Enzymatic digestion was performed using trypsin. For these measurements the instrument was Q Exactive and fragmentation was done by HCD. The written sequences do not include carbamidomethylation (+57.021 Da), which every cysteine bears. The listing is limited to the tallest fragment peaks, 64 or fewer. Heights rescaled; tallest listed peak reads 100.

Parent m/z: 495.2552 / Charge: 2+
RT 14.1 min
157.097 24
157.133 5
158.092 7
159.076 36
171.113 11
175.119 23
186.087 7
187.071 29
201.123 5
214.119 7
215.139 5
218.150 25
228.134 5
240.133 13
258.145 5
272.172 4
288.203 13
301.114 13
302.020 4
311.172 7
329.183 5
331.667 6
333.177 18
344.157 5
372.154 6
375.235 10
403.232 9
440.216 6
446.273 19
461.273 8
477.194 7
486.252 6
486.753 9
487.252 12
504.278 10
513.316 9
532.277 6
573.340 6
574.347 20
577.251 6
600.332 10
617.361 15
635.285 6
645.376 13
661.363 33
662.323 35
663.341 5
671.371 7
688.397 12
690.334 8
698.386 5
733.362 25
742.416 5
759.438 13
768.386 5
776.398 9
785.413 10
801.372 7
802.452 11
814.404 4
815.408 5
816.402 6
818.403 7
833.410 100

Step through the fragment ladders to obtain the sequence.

At charge 2+, a precursor m/z of 495.2552 gives a neutral mass of 988.496 Da.

y series, read from the C-terminus, beginning at water plus a proton (19.018):
y1 175.119: +156.101 = R
y2 288.203: +113.084 = L/I
y3 375.235: +87.032 = S
y4 446.273: +71.038 = A
y6 661.363: +215.090 = possibly N + T, or Q + S (order not shown)
y8 833.410: +172.047 = possibly D + G (order not shown)
Final y -> MH+: 156.09 = possibly R, or G + V (order not shown)

The b series goes from the N-terminus, and its starting value is a proton (1.007):
b ion 157.097: +156.090 = possibly R, or G + V (order not shown)
b ion 214.119: +57.022 = G

From b 214.119, y 661.363 and the neutral mass: 115.03 = D

These steps get as far as [156.090]GD[215.090]ASLR, leaving the gaps open. Leu and Ile weigh the same, so both are written L.

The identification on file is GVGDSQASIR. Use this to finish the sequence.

156.090: GV, 156.090 by calculation
215.090: SQ, 215.091 by calculation
The peptide's calculated mass is 988.494 Da.

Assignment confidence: firm
Peak labels: [(175.119, "y1 +R"), (288.203, "y2 +I"), (375.235, "y3 +S"), (446.273, "y4 +A"), (661.363, "y6 +SQ"), (833.410, "y8 +GD"), (157.097, "b2 +GV"), (214.119, "b3 +G"), (158.092, "y1-NH3"), (815.408, "y8-H2O"), (486.252, "precursor-H2O^2")]